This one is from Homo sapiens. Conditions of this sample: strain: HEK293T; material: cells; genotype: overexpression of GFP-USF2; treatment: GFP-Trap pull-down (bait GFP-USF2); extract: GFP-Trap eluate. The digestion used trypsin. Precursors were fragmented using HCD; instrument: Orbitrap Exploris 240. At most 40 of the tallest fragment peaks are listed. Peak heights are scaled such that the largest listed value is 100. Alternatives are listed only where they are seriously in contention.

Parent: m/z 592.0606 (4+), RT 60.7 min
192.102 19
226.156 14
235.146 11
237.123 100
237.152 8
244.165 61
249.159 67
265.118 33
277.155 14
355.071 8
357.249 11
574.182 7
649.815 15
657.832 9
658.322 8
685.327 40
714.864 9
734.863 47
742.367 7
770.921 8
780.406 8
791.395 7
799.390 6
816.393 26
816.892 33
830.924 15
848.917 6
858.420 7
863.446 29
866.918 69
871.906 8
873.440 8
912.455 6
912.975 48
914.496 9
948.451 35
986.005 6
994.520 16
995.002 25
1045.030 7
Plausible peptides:
1. IYTYVANILIAVNPYFDIPK with a calcium ion in place of two protons (+37.947 Da) (unlocalised) - possible
Neutral mass: 2364.213 Da
Ions assigned:
192.102 19 unassigned
226.156 14 y2-H2O
235.146 11 unassigned
237.123 100 unassigned
237.152 8 unassigned
244.165 61 y2
249.159 67 a2
265.118 33 unassigned
277.155 14 b2
355.071 8 unassigned
357.249 11 y3
574.182 7 unassigned
649.815 15 unassigned
657.832 9 y11++
658.322 8 unassigned
685.327 40 unassigned
714.864 9 unassigned
734.863 47 unassigned
742.367 7 unassigned
770.921 8 y13++
780.406 8 unassigned
791.395 7 unassigned
799.390 6 unassigned
816.393 26 unassigned
816.892 33 unassigned
830.924 15 unassigned
848.917 6 unassigned
858.420 7 unassigned
863.446 29 y15++
866.918 69 unassigned
871.906 8 unassigned
873.440 8 unassigned
912.455 6 unassigned
912.975 48 y16++
914.496 9 unassigned
948.451 35 unassigned
986.005 6 y17-NH3++
994.520 16 y17++
995.002 25 unassigned
1045.030 7 y18++